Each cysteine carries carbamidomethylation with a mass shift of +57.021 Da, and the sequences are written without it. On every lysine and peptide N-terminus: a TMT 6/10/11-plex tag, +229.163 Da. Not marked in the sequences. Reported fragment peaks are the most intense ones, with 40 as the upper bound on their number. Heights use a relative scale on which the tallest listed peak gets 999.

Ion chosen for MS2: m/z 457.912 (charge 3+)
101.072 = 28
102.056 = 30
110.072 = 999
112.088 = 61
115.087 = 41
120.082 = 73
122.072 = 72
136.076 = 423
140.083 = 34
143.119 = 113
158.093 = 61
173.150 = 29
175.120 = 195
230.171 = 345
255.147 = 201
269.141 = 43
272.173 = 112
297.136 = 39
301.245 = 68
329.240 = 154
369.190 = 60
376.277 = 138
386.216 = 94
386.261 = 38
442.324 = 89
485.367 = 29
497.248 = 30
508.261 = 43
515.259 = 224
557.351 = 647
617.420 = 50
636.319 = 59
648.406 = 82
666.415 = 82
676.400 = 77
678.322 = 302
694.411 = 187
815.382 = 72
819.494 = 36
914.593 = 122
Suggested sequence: VLDHYENPR (confidence 0.99)
Formula: C58[13C]4H95N16[15N]O18 | Theoretical neutral mass: 1370.7146 Da | From protein: Iron-sulfur cluster assembly scaffold protein IscU (iscU, Q0KCH1) | Location: 7-15 | Protein's organism: Cupriavidus necator | Neutral mass: 1370.714 Da | Residues the ladder does not order: none
Peak identities: 102.056: E immonium, 110.072: H immonium, 112.088: R-NH3 immonium, 136.076: Y immonium, 158.093: y1-NH3, 175.120: y1, 230.171: tag ion, 255.147: y2-NH3, 272.173: y2, 301.245: a1, 329.240: b1, 369.190: y3-NH3, 386.216: y3, 442.324: b2, 497.248: y4-H2O, 515.259: y4, 557.351: b3, 666.415: a4, 676.400: b4-H2O, 678.322: y5, 694.411: b4, 815.382: y6

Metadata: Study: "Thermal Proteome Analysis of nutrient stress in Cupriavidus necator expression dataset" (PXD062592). Biological source: Cupriavidus necator H16. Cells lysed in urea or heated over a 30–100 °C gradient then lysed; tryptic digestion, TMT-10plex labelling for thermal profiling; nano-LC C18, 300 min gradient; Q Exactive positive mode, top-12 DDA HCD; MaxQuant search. The sample: strain: H16; material: cells. Protein digestion was performed with trypsin. These spectra were measured on Q Exactive. Fragment m/z values are singly charged equivalents where a charge could be assigned, and as recorded otherwise.